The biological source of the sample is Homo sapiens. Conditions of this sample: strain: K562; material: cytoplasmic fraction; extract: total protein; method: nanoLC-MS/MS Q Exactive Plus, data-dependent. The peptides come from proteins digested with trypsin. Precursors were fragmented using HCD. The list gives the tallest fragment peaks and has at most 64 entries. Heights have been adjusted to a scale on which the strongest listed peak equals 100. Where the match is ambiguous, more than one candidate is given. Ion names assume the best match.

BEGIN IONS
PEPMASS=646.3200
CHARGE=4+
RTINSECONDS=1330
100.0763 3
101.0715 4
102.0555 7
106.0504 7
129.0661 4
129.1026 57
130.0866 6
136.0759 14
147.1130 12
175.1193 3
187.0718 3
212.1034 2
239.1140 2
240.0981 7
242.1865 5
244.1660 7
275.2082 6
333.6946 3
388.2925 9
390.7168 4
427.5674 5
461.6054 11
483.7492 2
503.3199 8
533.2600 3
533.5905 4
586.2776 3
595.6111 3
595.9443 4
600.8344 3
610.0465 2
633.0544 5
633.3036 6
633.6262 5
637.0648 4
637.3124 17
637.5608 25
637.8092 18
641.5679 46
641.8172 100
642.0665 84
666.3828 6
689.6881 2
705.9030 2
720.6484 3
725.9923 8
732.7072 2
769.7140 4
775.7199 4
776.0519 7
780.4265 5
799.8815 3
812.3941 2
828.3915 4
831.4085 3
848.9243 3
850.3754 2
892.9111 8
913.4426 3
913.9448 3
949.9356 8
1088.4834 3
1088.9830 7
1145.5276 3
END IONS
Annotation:
101.0715 a1
102.0555 imm(E)
129.1026 y1-H2O
130.0866 y1-NH3
136.0759 imm(Y)
147.1130 y1
187.0718 internal-GE
239.1140 b2-H2O
240.0981 b2-NH3
242.1865 internal-KI
275.2082 y2
333.6946 y5^2
388.2925 y3
390.7168 y6^2
483.7492 y8^2
503.3199 y4
641.5679 precursor-H2O^4
641.8172 precursor-NH3^4
642.0665 precursor-NH3^4 isotope
666.3828 y5
689.6881 y17^3
732.7072 y18^3
775.7199 y19^3
776.0519 y19^3 isotope
780.4265 y6
799.8815 b13-NH3^2
812.3941 b20^3
828.3915 b14-NH3^2
848.9243 y14^2
892.9111 b15-NH3^2
913.4426 y15^2
913.9448 y15^2 isotope
949.9356 b16-NH3^2
1088.4834 b18-H2O^2
1088.9830 b18-NH3^2
1145.5276 b19-NH3^2
Peptide matches:
#1 QQEEKIEKMRAEDGENYDIKK with an M+1 precursor [high, 90%]
Chemical formula: C108H177N31O40S
Monoisotopic mass: 2580.2490 Da
Intensity explained: 73%
Bond coverage: 12 of 20
Source protein: Tubulin-specific chaperone A (TBCA, O75347)
Protein's organism: Homo sapiens
Measured neutral mass: 2581.251 Da (M+1 peak)
Residues whose order the peaks leave open: K5-I6, K8-D13, G14-E15